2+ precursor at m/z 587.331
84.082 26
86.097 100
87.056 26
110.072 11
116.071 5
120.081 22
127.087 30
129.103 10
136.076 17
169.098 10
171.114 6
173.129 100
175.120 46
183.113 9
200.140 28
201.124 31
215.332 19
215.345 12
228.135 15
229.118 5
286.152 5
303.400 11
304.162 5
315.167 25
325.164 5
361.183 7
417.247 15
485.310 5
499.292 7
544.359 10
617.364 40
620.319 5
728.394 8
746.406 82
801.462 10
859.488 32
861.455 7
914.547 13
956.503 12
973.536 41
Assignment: SLNIESILER
Chance of being right: 99%
Other possibilities: none close
Formula: C50H88N14O18; Bond coverage: 7 of 9; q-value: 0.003; From protein: Small ribosomal subunit protein uS4 (rps4, Q6LXN0); Species: Methanococcus maripaludis; Precursor neutral mass: 1172.647 Da; Cleavage: one end was not made by the enzyme
Matched peaks: y(1) 175.120; y(2) 304.162; y(3) 417.247; y(5) 617.364; y(6) 746.406; y(7) 859.488; y(8) 973.536; b(2) 201.124; b(3) 315.167; y(2)-18 286.152; y(6)-18 728.394; y(8)-17 956.503; b(2)-18 183.113; a(2) 173.129; int. LN-28 200.140; int. LN 228.135; Imm-L/I 86.097; Imm-N 87.056

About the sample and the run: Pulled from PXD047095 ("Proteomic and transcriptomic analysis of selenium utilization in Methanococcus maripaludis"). organism=Methanococcus maripaludis. Proteins were subjected to digestion with trypsin. Precursors were fragmented using HCD; instrument: Q Exactive.